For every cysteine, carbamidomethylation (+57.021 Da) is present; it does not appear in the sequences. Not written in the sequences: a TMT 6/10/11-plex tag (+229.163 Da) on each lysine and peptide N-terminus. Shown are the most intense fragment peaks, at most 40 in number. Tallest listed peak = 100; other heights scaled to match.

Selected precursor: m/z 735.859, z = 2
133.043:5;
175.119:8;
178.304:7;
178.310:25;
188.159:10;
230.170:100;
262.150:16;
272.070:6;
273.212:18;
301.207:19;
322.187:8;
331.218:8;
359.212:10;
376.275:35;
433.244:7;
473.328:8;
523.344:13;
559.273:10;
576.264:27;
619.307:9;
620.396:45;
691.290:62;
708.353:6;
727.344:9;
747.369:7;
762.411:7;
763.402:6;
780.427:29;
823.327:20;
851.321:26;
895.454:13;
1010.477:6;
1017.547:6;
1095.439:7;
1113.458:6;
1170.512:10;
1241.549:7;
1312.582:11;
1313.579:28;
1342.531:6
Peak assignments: 376.275 -> y1 | 523.344 -> y2 | 620.396 -> y3 | 780.427 -> y4 | 895.454 -> y5 | 1010.477 -> y6 | 1170.512 -> y7 | 301.207 -> b1 | 576.264 -> b3 | 691.290 -> b4 | 851.321 -> b5 | 1095.439 -> b7 | 762.411 -> y4-H2O | 763.402 -> y4-NH3 | 273.212 -> a1 | 433.244 -> a2 | 823.327 -> a5 | 727.344 -> precursor-NH3++ | 133.043 -> immonium C(cam) | 230.170 -> cleaved tag
Plausible peptides:
- ACDDCPFK: 99%
Modified residues: only the fixed ones
Formula: C57[13C]8H101N13[15N]2O19S2
Calculated mass: 1469.7049 Da
Matched intensity: 70%
Bond coverage: 7 of 7
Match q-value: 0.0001
Measured neutral mass: 1469.703 Da

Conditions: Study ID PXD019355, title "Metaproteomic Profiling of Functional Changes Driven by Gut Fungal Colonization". The sample under study is from Mus musculus. Sample details: material: jejunal tissue. Digest: trypsin. Instrument = Orbitrap Fusion Lumos; fragmentation = HCD.